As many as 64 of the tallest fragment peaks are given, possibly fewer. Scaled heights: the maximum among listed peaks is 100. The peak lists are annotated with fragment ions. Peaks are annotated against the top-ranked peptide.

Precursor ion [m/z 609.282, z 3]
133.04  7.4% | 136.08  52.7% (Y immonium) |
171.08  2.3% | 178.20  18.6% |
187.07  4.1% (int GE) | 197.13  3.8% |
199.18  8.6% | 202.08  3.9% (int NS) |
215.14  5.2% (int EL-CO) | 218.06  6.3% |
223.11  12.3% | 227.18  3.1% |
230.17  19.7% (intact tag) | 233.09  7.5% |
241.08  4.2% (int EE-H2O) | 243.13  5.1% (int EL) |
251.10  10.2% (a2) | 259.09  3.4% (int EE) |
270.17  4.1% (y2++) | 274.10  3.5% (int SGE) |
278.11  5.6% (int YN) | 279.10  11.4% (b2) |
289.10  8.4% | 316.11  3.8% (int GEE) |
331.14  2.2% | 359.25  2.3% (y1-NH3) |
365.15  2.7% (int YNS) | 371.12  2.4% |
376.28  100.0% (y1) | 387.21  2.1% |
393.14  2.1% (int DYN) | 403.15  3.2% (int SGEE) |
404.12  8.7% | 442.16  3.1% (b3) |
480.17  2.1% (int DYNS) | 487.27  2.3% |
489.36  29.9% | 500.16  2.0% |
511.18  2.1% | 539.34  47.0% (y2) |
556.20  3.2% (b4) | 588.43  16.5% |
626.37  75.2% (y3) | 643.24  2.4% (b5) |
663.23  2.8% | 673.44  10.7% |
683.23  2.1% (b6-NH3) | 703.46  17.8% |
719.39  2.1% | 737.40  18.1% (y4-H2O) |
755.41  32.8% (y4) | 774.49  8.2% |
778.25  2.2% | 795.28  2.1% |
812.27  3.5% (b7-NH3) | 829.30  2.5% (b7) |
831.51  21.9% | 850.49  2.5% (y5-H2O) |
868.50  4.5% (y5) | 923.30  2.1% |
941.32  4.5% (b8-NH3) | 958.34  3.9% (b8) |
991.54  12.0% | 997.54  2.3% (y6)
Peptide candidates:
- YDYNSGEELESYK(+229.16) | 0.99
Modified residues: a TMT 6/10/11-plex tag on K13
Molecular formula: C78[13C]4H117N16[15N]O30
Explained intensity: 67%
Protein: Serine-threonine kinase receptor-associated protein (Strap, Q9Z1Z2)
Protein positions: 250-262
Order not fixed by the main ion series: Y1-D2, G6-E7

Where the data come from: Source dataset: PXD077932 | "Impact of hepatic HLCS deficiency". Sample organism: Mus musculus. The sample: run type: fraction series; material: liver; genotype: Hlcs floxed; time: 24 h fasted; tmt mix: eGFP-injected control and iCre-injected Hlcs liver knockout; fraction: 2. Proteolysis: trypsin. MS/MS on Orbitrap Fusion Lumos, fragmentation by HCD.